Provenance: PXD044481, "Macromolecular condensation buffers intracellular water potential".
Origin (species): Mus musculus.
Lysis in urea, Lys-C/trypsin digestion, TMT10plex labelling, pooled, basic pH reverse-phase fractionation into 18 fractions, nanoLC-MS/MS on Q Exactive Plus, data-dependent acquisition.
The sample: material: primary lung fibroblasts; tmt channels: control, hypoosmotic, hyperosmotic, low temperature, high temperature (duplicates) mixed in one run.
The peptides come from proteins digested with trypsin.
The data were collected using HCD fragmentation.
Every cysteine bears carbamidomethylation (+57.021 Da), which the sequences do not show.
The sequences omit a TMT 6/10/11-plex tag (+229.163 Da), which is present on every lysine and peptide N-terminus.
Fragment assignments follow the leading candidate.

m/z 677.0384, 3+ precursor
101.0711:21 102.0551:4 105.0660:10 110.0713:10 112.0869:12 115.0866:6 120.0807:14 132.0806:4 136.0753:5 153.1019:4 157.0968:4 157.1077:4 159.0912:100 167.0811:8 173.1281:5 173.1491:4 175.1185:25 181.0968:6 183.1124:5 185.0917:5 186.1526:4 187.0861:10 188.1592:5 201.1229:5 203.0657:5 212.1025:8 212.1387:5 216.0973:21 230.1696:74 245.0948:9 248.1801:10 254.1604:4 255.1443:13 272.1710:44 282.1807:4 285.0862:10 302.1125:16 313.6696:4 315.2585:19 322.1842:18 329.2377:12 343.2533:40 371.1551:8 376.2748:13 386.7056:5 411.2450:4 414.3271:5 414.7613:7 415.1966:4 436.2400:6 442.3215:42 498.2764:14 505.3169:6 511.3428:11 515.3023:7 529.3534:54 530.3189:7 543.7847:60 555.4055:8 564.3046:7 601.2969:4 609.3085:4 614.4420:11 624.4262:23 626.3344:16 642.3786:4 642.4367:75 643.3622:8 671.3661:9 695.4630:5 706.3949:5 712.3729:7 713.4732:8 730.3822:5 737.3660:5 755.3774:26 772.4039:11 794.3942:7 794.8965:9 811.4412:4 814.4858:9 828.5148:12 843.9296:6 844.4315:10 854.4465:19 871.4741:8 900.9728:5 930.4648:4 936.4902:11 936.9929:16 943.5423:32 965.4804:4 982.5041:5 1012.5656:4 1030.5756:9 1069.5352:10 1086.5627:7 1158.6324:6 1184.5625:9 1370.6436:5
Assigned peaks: 175.1185 [y(1) +R], 272.1710 [y(2) +P], 515.3023 [y(4) +SR], 643.3622 [y(5) +Q], 322.1842 [y(5) 2+], 772.4039 [y(6) +E], 386.7056 [y(6) 2+], 871.4741 [y(7) +V], 436.2400 [y(7) 2+], 1086.5627 [y(9) +SQ], 543.7847 [y(9) 2+], 601.2969 [y(10) 2+ +D], 794.3942 [y(13) 2+ +SLW], 843.9296 [y(14) 2+ +V], 343.2533 [b(1) +L], 442.3215 [b(2) +V], 529.3534 [b(3) +S], 642.4367 [b(4) +L], 828.5148 [b(5) +W], 943.5423 [b(6) +D], 1030.5756 [b(7) +S], 1158.6324 [b(8) +Q], 157.1077 [y(1)-H2O], 254.1604 [y(2)-H2O], 255.1443 [y(2)-NH3], 411.2450 [y(3)-NH3], 498.2764 [y(4)-NH3], 626.3344 [y(5)-NH3], 313.6696 [y(5)-NH3 2+], 755.3774 [y(6)-NH3], 854.4465 [y(7)-NH3], 982.5041 [y(8)-NH3], 1069.5352 [y(9)-NH3], 1184.5625 [y(10)-NH3], 1370.6436 [y(11)-NH3], 511.3428 [b(3)-H2O], 624.4262 [b(4)-H2O], 1012.5656 [b(7)-H2O], 315.2585 [a(1)], 414.3271 [a(2)], 614.4420 [a(4)], 671.3661 [precursor-NH3 3+], 173.1281 [internal SL-CO], 183.1124 [internal SL-H2O], 201.1229 [internal SL], 203.0657 [internal DS], 216.0973 [internal SQ], 302.1125 [internal WD], 415.1966 [internal LWD], 101.0711 [Imm-Q], 102.0551 [Imm-E], 112.0869 [Imm-R-NH3], 159.0912 [Imm-W], 230.1696 [whole tag], 794.8965 [y(13) 2+ isotope], 844.4315 [y(14) 2+ isotope]
Peptide candidates:
- LVSLWDSQVEQSRPR | very strong, 99%
Intensity explained: 76%
Backbone bonds with an ion: 13 of 14
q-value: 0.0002
Source protein: Peroxisomal N(1)-acetyl-spermine/spermidine oxidase (Paox, Q8C0L6)
Residues: 489-503
Species: Mus musculus
Precursor neutral mass: 2028.093 Da